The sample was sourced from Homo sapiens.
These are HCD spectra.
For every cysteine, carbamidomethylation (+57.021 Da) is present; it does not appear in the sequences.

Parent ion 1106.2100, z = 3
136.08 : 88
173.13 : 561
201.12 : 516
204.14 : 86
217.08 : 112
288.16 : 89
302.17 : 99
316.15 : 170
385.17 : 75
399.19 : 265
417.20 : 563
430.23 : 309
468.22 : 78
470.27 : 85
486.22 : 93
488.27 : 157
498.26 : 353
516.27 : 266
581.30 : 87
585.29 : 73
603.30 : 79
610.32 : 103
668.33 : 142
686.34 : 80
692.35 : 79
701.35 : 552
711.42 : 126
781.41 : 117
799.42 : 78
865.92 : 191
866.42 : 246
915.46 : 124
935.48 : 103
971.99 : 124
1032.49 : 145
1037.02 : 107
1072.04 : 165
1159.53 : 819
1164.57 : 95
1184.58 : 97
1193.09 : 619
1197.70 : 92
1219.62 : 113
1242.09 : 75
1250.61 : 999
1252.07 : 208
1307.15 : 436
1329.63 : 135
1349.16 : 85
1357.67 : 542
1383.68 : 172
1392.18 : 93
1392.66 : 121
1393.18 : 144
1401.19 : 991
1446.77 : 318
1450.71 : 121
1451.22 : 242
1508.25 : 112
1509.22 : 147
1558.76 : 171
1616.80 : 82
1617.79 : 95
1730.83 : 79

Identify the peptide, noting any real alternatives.
TVTDVSTIDGNAAELVSGRPVSDTTEPSSPEGK
Certainty: 0.99

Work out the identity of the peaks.
- 173.13: a2
- 201.12: b2
- 204.14: y2
- 217.08: internal TD
- 288.16: internal VST
- 302.17: b3
- 316.15: y3-NH3
- 399.19: b4-H2O
- 417.20: b4
- 430.23: y4
- 488.27: a5
- 498.26: b5-H2O
- 516.27: b5
- 585.29: b6-H2O
- 603.30: b6
- 686.34: b7-H2O
- 701.35: y7
- 799.42: b8-H2O
- 865.92: y17 2+
- 866.42: y17 2+ 13C
- 915.46: y18 2+
- 971.99: y19 2+
- 1032.49: y10
- 1072.04: y21 2+
- 1164.57: y23 2+
- 1193.09: y24 2+
- 1242.09: y25-NH3 2+
- 1250.61: y25 2+
- 1307.15: y26 2+
- 1349.16: y27-NH3 2+
- 1357.67: y27 2+
- 1392.18: b28-NH3 2+
- 1392.66: y28-NH3 2+
- 1401.19: y28 2+
- 1450.71: y29 2+
- 1451.22: y29 2+ 13C
- 1508.25: y30 2+
- 1558.76: y31 2+

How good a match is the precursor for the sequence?
The expected m/z is 1106.2057, making the error +3.8 ppm.

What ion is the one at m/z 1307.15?
The peak at m/z 1307.15 is the ion y26 2+, which here means the last 26 residues (IDGNAAELVSGRPVSDTTEPSSPEGK), charge 2+.

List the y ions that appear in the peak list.
y2, y4, y7, y10, y17, y18, y19, y21, y23, y24, y25, y26, y27, y28, y29, y30 and y31.